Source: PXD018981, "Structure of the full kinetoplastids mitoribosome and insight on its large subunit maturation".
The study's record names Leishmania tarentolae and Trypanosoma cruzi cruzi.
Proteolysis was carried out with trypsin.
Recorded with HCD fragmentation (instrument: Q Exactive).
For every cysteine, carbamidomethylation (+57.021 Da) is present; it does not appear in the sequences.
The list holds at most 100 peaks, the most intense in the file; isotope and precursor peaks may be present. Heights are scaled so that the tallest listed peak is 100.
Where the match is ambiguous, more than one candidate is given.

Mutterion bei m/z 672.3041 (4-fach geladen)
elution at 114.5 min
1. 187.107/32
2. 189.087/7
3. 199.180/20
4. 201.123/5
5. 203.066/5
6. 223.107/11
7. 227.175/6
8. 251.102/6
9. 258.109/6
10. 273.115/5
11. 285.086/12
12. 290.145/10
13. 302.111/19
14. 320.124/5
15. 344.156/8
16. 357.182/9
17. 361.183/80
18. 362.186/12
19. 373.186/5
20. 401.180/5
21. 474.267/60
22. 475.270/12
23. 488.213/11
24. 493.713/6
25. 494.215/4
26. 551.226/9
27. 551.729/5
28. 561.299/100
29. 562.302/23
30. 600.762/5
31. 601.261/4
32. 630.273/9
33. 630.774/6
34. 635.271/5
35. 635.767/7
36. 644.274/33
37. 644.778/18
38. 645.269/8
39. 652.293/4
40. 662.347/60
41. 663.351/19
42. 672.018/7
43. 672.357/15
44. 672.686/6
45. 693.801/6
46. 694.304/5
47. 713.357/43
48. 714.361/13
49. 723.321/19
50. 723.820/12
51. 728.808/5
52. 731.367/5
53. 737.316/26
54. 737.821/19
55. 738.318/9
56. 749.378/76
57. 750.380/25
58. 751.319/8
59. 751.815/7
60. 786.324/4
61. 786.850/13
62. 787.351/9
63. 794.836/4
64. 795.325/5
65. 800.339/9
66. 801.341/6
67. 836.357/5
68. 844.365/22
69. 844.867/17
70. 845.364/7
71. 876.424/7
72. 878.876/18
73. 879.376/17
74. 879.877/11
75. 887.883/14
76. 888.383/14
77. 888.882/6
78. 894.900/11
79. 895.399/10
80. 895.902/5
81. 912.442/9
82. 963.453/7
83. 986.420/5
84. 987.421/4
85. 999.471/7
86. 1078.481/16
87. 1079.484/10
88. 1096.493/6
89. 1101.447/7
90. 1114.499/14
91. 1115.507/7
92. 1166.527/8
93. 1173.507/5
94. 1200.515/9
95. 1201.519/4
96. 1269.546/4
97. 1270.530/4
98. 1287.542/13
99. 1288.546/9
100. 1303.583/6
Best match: SVWDPAHHNENWVDSYSTSIADR
Probability: 99%
Competing matches: none found
Modified residues: none; Matched intensity: 67%; Source protein: Uncharacterized protein (LtaPh_1504100, A0A640KC04); Residues: 16-38; Organism: Leishmania tarentolae; Order not shown by the fragments: S1-V2, P5-E10, D22-R23
Annotation:
187.11 b2+
189.09 int. ST
201.12 int. SI
203.07 int. DS
223.11 int. SY-CO
251.10 int. SY
273.12 y2-NH3+
290.15 y2+
302.11 int. WD
344.16 y3-NH3+
361.18 y3+
362.19 y3+ 13C
373.19 b3+
401.18 int. VWD
474.27 y4+
475.27 y4+ 13C
488.21 b4+
561.30 y5+
562.30 y5+ 13C
635.27 b11-H2O++
635.77 b11-NH3++
644.27 b11++
644.78 b11++ 13C
662.35 y6+
663.35 y6+ 13C
728.81 b12-NH3++
731.37 y7-H2O+
737.32 b12++
737.82 b12++ 13C
738.32 b12++ 13C2
749.38 y7+
750.38 y7+ 13C
786.85 b13++
787.35 b13++ 13C
844.37 b14++
844.87 b14++ 13C
845.36 b14++ 13C2
887.88 b15++
888.38 b15++ 13C
888.88 b15++ 13C2
912.44 y8+
999.47 y9+
1096.49 y10-H2O+
1114.50 y10+
1115.51 y10+ 13C
1173.51 b10+
1269.55 b11-H2O+
1270.53 b11-NH3+
1287.54 b11+
1288.55 b11+ 13C